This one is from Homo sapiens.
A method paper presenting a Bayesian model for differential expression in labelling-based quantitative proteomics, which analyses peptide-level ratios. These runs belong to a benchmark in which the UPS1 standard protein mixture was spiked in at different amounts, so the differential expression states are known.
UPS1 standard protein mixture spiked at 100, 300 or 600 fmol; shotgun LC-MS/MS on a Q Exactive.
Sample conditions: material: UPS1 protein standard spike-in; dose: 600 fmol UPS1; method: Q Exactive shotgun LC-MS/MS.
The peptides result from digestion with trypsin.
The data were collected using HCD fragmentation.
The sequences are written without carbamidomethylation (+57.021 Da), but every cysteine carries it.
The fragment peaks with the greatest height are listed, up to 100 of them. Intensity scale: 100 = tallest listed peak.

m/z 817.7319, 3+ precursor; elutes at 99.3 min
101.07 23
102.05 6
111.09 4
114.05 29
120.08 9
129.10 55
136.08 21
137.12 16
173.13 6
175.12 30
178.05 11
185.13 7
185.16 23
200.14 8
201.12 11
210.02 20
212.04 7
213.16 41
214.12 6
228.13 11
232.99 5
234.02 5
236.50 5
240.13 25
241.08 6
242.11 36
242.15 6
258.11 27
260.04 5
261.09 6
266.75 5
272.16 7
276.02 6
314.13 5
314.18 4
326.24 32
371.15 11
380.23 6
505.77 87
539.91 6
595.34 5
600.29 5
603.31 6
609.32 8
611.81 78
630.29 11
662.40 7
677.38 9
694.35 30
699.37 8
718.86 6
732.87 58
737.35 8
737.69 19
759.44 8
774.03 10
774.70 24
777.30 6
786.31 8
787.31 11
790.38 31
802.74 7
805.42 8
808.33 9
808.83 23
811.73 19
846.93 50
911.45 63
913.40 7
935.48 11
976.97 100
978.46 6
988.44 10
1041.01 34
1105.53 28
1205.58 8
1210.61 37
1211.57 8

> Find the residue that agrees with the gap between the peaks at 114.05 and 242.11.
For a gap of 128.06, the match is glutamine (Q), with residue mass 128.06.

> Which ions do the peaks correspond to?
y1 (175.12), y9(2+) (505.77), y11(2+) (611.81), y13(2+) (732.87), y14(2+) (790.38), y15(2+) (846.93), y16(2+) (911.45), y17(2+) (976.97), y18(2+) (1041.01), y18(3+) (694.35), y19(2+) (1105.53), b1 (114.05), b2 (242.11), b3 (371.15), b5 (630.29), y11-NH3 (1205.58), a2 (214.12), prec-H2O(3+) (811.73), internal QE (258.11), internal ME (261.09), internal GTL (272.16), internal PDT (314.13), imm(Q) (101.07), imm(E) (102.05), imm(Y) (136.08)

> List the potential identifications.
1. [Acetyl]-AQEKMELDLEPDTSYGGTLRR, probability 0.99